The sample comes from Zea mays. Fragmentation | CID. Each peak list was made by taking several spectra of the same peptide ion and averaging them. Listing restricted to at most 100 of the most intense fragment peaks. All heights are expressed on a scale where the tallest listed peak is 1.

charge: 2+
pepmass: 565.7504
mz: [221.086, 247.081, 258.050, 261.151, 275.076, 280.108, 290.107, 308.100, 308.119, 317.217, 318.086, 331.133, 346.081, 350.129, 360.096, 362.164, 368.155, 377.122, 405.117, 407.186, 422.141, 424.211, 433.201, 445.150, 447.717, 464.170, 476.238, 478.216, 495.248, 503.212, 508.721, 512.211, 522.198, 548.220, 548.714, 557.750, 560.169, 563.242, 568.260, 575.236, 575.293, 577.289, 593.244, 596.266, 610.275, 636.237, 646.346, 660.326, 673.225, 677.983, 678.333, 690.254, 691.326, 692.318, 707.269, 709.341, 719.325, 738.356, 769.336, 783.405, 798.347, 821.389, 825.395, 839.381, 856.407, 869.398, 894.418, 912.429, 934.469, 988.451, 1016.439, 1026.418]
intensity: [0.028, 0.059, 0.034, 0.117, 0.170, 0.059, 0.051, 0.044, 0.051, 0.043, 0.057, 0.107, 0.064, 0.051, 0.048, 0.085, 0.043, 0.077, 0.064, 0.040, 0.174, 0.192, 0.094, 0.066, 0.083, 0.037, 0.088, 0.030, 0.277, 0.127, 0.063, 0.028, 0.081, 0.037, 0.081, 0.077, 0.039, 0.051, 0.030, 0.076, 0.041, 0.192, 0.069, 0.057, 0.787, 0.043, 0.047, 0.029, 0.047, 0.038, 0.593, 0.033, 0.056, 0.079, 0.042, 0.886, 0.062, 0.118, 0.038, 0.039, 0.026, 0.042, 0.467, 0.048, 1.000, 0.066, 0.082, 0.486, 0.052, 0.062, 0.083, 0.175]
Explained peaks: 247.08: a2; 258.05: b2-NH3; 261.15: y2; 275.08: b2; 280.11: internal-C(+57.02)F-CO; 308.10: internal-C(+57.02)F; 350.13: internal-DAY; 362.16: internal-FVD; 405.12: b3-NH3; 407.19: y3-NH3; 422.14: b3; 424.21: y3; 433.20: internal-FVDA; 464.17: internal-DAYN; 495.25: y4; 508.72: y8(2+); 522.20: internal-C(+57.02)FVD; 593.24: y5-NH3; 610.28: y5; 636.24: b5; 691.33: y6-H2O; 692.32: y6-NH3; 707.27: b6; 709.34: y6; 839.38: y7-NH3; 856.41: y7; 1016.44: y8
Matches:
* NC(+57.02)FVDAYNK [0.99]
Mods: carbamidomethylation on C2
Formula: C49H71N13O16S
Calculated mass: 1129.4862 Da
Backbone bonds with an ion: 7 of 8